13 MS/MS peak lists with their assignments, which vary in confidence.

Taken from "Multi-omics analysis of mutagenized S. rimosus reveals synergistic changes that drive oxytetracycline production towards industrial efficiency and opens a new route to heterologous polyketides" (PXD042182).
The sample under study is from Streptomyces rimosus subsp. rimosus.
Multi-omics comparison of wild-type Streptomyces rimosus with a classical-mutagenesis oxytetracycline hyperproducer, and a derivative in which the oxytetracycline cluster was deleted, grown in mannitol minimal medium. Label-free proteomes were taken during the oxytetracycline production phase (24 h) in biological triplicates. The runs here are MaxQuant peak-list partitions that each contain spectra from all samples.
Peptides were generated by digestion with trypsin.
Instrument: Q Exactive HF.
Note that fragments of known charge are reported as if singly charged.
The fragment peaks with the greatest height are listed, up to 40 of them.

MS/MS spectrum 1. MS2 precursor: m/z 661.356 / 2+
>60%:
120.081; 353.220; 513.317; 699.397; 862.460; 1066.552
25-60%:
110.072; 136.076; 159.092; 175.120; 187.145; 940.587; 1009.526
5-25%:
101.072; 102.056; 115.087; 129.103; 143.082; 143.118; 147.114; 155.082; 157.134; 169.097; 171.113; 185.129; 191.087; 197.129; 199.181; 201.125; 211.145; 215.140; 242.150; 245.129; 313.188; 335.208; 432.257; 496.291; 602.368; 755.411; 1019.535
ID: AALGFYWPALGR
Confidence: very high
Peak labels:
115.087 a2
120.081 imm F
136.076 imm Y
143.082 b2
143.118 internal LG-28
157.134 internal AL-28
159.092 imm W
169.097 internal PA
171.113 internal LG
175.120 y1
185.129 internal AL
242.150 internal ALG
313.188 b4
496.291 y5-17
513.317 y5
699.397 y6
862.460 y7
1009.526 y8
1066.552 y9

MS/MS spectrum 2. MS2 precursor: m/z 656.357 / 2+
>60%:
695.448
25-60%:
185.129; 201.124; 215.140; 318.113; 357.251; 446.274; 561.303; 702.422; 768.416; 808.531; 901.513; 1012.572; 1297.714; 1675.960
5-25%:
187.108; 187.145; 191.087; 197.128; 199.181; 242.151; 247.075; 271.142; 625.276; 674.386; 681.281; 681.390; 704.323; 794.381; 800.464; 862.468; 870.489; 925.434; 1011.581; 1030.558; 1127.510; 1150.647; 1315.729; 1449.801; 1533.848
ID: MDAWLPLGAPLK
Confidence: high
Peak labels:
242.151 internal LGA
247.075 b2
318.113 b3
357.251 y3
695.448 y7
808.531 y8

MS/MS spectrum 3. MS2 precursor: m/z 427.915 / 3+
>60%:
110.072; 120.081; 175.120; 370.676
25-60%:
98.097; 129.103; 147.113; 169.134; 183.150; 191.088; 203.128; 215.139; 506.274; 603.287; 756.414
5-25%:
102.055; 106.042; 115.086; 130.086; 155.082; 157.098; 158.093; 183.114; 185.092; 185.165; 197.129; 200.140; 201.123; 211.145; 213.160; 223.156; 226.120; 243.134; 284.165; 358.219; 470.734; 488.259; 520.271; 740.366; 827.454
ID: LELVALHPAYR
Confidence: very high
Peak labels:
102.055 imm E
110.072 imm H
158.093 y1-17
175.120 y1
215.139 a2
243.134 b2
488.259 y4-18
506.274 y4
756.414 y6
827.454 y7

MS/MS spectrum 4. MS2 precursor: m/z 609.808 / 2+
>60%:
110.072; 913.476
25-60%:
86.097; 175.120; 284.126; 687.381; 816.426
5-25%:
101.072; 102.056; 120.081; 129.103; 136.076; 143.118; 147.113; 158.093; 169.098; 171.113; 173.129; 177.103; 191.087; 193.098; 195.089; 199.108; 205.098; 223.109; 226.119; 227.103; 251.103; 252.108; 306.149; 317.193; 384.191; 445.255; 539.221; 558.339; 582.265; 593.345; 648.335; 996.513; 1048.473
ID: GFTPEELQAAR
Confidence: very high
Peak labels:
86.097 imm L/I
101.072 imm Q
102.056 imm E
120.081 imm F
158.093 y1-17
171.113 internal TP-28
175.120 y1
177.103 a2
199.108 internal TP
205.098 b2
227.103 internal PE
306.149 b3
317.193 y3
445.255 y4
558.339 y5
687.381 y6
816.426 y7
913.476 y8
996.513 y9-18

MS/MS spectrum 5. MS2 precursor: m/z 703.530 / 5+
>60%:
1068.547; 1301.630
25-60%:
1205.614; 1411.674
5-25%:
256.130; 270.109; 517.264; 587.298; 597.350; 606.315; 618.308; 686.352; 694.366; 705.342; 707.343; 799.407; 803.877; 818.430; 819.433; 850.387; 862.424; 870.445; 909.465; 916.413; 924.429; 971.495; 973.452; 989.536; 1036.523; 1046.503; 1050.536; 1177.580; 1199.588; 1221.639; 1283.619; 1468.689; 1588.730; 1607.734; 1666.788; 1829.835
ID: TGTGPIGHHDPIGHDNPSGPTGPDMPTASDHATLR
Confidence: high
Peak labels:
256.130 internal TGP
270.109 internal GPD
597.350 y5
694.366 y6-18
799.407 y7
803.877 b16^2+
870.445 y8
924.429 b19^2+
971.495 y9
973.452 b10
1050.536 y10-18
1068.547 y10
1199.588 y11
1411.674 y13
1468.689 y14
1588.730 b16-18
1666.788 y16
1829.835 b19-18

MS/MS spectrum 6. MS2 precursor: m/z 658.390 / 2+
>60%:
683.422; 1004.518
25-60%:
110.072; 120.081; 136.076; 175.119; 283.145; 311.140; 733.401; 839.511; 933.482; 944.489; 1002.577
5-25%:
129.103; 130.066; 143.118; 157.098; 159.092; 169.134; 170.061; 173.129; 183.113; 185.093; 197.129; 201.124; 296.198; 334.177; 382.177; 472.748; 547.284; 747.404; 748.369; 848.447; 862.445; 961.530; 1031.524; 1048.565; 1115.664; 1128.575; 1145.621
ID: VTLYGVPIVAQR
Confidence: high
Peak labels:
136.076 imm Y
173.129 a2
175.119 y1
183.113 b2-18
201.124 b2
296.198 b3-18
334.177 internal LYG
683.422 y6
839.511 y8
1002.577 y9
1115.664 y10

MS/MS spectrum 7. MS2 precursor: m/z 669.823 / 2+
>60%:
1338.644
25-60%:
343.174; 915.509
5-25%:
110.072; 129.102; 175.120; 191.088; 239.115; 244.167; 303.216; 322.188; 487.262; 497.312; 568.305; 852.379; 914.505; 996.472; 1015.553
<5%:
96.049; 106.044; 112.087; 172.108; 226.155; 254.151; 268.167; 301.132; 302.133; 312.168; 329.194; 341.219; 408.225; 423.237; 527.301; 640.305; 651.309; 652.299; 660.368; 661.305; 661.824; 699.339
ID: RADPAEPDGTPGR
Confidence: high
Peak labels:
112.087 imm R-17
175.120 y1
312.168 y3-17
329.194 y3
343.174 b3
487.262 y5
640.305 b6
661.305 p-17^2+
699.339 y7
852.379 b8
996.472 y10
1338.644 p

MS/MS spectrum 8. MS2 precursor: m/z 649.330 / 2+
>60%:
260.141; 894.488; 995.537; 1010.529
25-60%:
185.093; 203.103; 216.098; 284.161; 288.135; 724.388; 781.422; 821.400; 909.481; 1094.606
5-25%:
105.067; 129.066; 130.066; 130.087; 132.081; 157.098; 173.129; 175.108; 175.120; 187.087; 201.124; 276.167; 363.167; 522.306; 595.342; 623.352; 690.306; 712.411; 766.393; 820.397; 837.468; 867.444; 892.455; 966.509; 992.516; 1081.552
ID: TWTQGTTFVTR
Confidence: very high
Peak labels:
175.120 y1
260.141 a2
276.167 y2
288.135 b2
522.306 y4
623.352 y5
781.422 y7
892.455 y8-17
909.481 y8
992.516 y9-18
1010.529 y9

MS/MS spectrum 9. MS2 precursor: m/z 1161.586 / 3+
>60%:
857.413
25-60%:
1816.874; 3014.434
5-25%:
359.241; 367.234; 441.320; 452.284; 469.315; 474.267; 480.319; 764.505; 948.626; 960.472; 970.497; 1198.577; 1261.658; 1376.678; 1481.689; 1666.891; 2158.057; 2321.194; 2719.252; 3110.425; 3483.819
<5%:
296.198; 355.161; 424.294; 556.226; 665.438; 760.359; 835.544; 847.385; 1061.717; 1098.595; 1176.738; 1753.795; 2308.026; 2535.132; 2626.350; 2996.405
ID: KLNIPVVAILDTNC(cam)DPDEVDYKIPGNDDAIR
Confidence: very high
Peak labels:
296.198 internal PVV
359.241 y3
367.234 internal PVVA
441.320 a4
452.284 b4-17
469.315 b4
474.267 y4
480.319 internal PVVAI
556.226 internal PDEVD
665.438 b6
760.359 y7
764.505 b7
835.544 b8
857.413 y8
948.626 b9
970.497 y9
1061.717 b10
1098.595 y10
1176.738 b11
1261.658 y11
1376.678 y12
1666.891 b15
1816.874 y16
2535.132 y22
2626.350 b23
2719.252 y24
3014.434 y27

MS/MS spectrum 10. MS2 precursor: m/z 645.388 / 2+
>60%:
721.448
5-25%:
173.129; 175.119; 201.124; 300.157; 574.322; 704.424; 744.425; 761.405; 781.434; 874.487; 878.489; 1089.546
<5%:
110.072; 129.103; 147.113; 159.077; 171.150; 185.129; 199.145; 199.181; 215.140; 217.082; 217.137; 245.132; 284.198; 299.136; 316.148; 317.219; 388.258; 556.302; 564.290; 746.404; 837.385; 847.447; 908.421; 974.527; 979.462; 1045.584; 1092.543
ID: ILGIGDPPRPVR
Confidence: moderate
Peak labels:
175.119 y1
199.181 a2
284.198 b3
704.424 y6-17
721.448 y6
1045.584 y10-18

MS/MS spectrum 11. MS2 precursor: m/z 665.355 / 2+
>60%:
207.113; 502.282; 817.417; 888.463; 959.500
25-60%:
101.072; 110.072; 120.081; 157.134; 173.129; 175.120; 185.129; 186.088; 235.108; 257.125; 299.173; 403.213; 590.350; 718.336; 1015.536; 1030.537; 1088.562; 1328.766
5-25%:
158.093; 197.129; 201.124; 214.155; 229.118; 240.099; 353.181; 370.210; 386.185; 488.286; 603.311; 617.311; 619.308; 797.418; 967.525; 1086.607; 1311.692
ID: LANAAASLDVPMR as its M+1 isotope
Confidence: high
Peak labels:
157.134 a2
158.093 y1-17
173.129 internal SL-28
175.120 y1
185.129 b2
186.088 internal AN
197.129 internal VP
201.124 internal SL
229.118 internal LD
257.125 internal ANA
299.173 b3
353.181 b4-17
370.210 b4
386.185 y3-17
403.213 y3
502.282 y4
617.311 y5
888.463 y8
959.500 y9
1030.537 y10

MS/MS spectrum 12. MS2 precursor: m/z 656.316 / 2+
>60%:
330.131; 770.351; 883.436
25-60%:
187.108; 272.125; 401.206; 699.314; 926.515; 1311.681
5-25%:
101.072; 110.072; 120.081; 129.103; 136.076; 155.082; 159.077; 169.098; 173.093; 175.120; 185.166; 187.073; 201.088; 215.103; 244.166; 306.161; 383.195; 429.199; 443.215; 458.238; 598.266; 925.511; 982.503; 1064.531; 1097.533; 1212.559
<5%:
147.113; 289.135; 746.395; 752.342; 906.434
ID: VDDVIATYEMR
Confidence: very high
Peak labels:
136.076 imm Y
155.082 internal AT-18
173.093 internal AT
175.120 y1
187.108 a2
215.103 b2
289.135 y2-17
306.161 y2
330.131 b3
401.206 a4
429.199 b4
443.215 internal DDVI
598.266 y4
699.314 y5
752.342 y6-18
770.351 y6
883.436 y7
982.503 y8
1097.533 y9
1212.559 y10

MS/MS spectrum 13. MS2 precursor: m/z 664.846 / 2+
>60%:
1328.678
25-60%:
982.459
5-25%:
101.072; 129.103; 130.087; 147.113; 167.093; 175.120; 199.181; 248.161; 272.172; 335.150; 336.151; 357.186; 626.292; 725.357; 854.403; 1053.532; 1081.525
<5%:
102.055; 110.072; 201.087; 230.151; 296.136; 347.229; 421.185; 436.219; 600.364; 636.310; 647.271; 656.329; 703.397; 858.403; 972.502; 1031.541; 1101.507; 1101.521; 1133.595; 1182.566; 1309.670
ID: AERPGDVEQVTK
Confidence: very high
Peak labels:
101.072 imm Q
102.055 imm E
129.103 y1-18
130.087 y1-17
147.113 y1
201.087 b2
230.151 y2-18
248.161 y2
347.229 y3
357.186 b3
626.292 b6
656.329 p-17^2+
703.397 y6
725.357 b7
854.403 b8
972.502 y9
982.459 b9
1053.532 a10
1081.525 b10
1182.566 b11
1328.678 p